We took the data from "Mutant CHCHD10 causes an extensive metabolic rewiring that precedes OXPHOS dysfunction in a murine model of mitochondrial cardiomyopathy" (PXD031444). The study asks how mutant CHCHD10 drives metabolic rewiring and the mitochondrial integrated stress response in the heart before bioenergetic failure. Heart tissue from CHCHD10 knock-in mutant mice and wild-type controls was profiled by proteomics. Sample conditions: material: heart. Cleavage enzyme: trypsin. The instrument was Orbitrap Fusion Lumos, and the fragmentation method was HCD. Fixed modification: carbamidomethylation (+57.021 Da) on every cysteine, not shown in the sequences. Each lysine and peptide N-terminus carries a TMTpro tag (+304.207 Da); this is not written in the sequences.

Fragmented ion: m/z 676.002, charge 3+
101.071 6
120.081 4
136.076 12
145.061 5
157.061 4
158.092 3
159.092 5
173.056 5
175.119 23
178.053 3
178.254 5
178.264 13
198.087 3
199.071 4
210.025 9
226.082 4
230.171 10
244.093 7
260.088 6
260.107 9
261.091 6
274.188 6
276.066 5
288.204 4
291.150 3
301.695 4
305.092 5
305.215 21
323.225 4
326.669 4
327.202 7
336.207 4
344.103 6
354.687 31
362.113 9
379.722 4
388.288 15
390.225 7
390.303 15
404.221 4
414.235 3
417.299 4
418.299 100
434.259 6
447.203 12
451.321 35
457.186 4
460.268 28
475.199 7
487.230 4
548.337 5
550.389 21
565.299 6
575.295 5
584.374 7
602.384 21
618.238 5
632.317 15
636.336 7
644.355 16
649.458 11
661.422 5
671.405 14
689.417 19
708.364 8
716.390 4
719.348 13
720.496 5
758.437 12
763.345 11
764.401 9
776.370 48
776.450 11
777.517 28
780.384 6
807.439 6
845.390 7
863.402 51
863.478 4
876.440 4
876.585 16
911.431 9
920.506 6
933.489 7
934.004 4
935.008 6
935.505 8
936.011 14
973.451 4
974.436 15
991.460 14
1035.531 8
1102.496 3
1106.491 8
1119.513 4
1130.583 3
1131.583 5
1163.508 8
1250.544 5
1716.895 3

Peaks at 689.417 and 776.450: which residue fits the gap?
The gap is 87.033, which matches serine (S), residue mass 87.032.

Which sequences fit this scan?
LPSSSSGDQSGSGDWVR
Confidence: 0.99

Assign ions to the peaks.
| m/z | ion |
|---|---|
| 101.071 | imm Q |
| 145.061 | SG internal |
| 158.092 | y1-NH3 |
| 159.092 | imm W |
| 173.056 | GD internal |
| 175.119 | y1 |
| 244.093 | DQ internal |
| 260.088 | SGD internal |
| 274.188 | y2 |
| 305.215 | whole tag |
| 390.303 | a1 |
| 418.299 | b1 |
| 460.268 | y3 |
| 487.230 | y9-H2O²⁺ |
| 575.295 | y4 |
| 584.374 | b3-H2O |
| 602.384 | b3 |
| 632.317 | y5 |
| 661.422 | a4 |
| 671.405 | b4-H2O |
| 689.417 | b4 |
| 719.348 | y6 |
| 758.437 | b5-H2O |
| 776.370 | y7 |
| 776.450 | b5 |
| 845.390 | y8-H2O |
| 863.402 | y8 |
| 863.478 | b6 |
| 920.506 | b7 |
| 973.451 | y9-H2O |
| 974.436 | y9-NH3 |
| 991.460 | y9 |
| 1035.531 | b8 |
| 1106.491 | y10 |
| 1163.508 | y11 |
| 1250.544 | y12 |

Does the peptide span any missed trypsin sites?
It has none.

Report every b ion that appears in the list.
b1, b3, b4, b5, b6, b7 and b8.

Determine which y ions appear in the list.
y1, y2, y3, y4, y5, y6, y7, y8, y9, y10, y11 and y12.